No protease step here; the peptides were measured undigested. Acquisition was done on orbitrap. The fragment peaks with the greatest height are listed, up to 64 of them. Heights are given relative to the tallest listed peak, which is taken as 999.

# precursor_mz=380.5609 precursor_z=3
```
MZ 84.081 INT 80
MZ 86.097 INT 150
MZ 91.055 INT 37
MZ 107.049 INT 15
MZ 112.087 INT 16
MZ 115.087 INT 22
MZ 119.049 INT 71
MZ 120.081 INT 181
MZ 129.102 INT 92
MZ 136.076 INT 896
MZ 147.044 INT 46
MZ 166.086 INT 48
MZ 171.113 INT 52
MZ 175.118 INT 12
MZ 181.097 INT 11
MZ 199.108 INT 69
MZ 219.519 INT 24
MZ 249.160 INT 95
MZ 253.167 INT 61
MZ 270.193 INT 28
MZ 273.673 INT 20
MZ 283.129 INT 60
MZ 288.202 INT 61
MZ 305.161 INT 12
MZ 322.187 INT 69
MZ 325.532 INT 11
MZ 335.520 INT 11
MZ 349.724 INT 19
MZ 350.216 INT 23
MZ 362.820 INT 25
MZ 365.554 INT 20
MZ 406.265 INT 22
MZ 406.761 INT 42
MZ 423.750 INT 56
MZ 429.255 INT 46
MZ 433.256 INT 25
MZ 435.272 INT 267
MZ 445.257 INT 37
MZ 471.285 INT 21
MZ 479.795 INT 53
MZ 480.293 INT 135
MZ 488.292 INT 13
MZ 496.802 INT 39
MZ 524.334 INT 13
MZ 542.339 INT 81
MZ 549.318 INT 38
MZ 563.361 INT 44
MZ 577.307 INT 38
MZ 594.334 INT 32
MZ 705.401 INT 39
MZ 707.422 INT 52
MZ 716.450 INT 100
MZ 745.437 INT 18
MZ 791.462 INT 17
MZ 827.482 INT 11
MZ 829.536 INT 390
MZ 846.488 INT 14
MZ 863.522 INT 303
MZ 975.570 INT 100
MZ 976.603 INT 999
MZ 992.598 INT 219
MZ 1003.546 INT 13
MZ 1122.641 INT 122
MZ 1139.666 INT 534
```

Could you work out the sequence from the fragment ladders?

The precursor appears at m/z 380.5609 with charge 3+; its neutral mass is 1138.661 Da.

Reading the y ions from the C-terminus, with water plus a proton (19.018) as the start:
y1 166.086: +147.068 = F
y2 322.187: +156.101 = R
y3 435.272: +113.085 = L/I
y4 563.361: +128.089 = K
y6 707.422: +144.061 = a gap, perhaps G + S
y7 863.522: +156.100 = R
y8 976.603: +113.081 = L/I
Step from the final y ion to the whole peptide (MH+): 163.07 = Y

b fragments, read from the N-terminus, starting with one proton (1.007):
b? 433.256: +432.249 = a gap of unknown composition
b? 577.307: +144.051 = a gap, perhaps G + S
b? 705.401: +128.094 = K
Last b ion to whole peptide (MH+, less water): 416.26 = a gap of unknown composition

These singly charged ions give only part of the sequence: YLR(144.051 Da)KLRF. L is written for L/I.

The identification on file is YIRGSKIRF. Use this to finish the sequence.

144.051 Da is GS, whose residues add up to 144.053.
Total: 1138.661 Da calculated, 1138.661 Da from the precursor.

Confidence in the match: 0.99
Ion assignments: 84.081 = imm. K-NH3, 86.097 = imm. L/I, 112.087 = imm. R-NH3, 120.081 = imm. F, 136.076 = imm. Y, 166.086 = y1, 249.160 = a2, 270.193 = internal-IR, 273.673 = y4-NH3^2, 305.161 = y2-NH3, 322.187 = y2, 423.750 = y7-NH3^2, 429.255 = internal-RGSK, 433.256 = b3, 435.272 = y3, 479.795 = y8-H2O^2, 480.293 = y8-NH3^2, 563.361 = y4, 577.307 = b5, 705.401 = b6, 707.422 = y6, 846.488 = y7-NH3, 863.522 = y7, 976.603 = y8, 1139.666 = prec